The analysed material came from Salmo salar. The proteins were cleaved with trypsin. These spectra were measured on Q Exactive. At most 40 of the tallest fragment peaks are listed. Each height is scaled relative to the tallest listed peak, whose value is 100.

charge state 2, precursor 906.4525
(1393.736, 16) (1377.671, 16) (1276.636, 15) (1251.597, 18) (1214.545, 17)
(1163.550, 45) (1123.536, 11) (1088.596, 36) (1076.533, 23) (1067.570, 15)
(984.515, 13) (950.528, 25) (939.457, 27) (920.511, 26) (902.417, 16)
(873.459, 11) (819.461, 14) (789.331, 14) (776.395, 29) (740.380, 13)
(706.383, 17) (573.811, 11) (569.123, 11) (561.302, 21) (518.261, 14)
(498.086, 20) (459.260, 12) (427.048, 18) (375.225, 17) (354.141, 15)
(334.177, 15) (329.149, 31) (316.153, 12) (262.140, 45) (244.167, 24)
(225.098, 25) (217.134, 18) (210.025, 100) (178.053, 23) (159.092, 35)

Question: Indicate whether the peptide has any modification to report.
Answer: No, nothing to report.

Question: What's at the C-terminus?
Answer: K, lysine.

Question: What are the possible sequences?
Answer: GLYTTISHYSQWIDK
Assignment confidence: 99%

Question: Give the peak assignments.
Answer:
m/z 159.092: Imm-W
m/z 262.140: y(2)
m/z 334.177: b(3)
m/z 375.225: y(3)
m/z 518.261: b(5)-H2O
m/z 561.302: y(4)
m/z 776.395: y(6)
m/z 873.459: b(8)
m/z 939.457: y(7)
m/z 1123.536: b(10)
m/z 1163.550: y(9)
m/z 1251.597: b(11)
m/z 1276.636: y(10)
m/z 1377.671: y(11)

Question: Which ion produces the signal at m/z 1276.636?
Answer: m/z 1276.636: y(10), the last 10 residues (ISHYSQWIDK), charge 1+.

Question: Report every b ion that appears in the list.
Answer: b3, b8, b10 and b11.

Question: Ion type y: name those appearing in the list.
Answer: y2, y3, y4, y6, y7, y9, y10 and y11.